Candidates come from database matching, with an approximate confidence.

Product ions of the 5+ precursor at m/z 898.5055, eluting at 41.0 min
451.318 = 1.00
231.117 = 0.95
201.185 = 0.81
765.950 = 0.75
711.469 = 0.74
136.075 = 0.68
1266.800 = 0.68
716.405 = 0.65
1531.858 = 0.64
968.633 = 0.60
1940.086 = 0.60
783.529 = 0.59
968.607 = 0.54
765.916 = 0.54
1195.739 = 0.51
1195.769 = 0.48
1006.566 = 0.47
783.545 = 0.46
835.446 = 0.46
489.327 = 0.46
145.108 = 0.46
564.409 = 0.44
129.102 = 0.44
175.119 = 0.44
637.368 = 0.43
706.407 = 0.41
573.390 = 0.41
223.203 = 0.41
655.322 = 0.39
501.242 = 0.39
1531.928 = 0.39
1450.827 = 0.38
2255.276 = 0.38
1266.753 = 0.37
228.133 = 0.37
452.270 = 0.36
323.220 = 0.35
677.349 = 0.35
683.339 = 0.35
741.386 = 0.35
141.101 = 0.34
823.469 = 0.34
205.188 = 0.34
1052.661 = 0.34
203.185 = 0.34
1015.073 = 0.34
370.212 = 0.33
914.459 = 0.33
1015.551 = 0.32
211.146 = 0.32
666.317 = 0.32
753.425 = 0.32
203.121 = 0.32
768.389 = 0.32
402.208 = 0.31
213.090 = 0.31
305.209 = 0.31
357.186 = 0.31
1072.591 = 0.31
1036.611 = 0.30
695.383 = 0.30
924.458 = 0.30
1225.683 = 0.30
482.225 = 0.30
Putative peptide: (itraq8)-FAAEEFK(itraq8)VPAATSAIITNDGIGINPAQTAGNVFLK(itraq8)
Estimated confidence: 60%
Fragment assignments: 451.32: y1 | 564.41: y2 | 711.47: y3 | 716.41: b7++ | 765.95: b8++ | 1006.57: b14-NH3++ | 1015.07: b14++ | 1052.66: y7 | 1940.09: b13-H2O | 2255.28: b16

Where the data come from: Sample from Felis catus. Sample conditions: time: 7 days post-infection. Peptides were produced with trypsin as the protease. Spectrometer: TripleTOF 5600.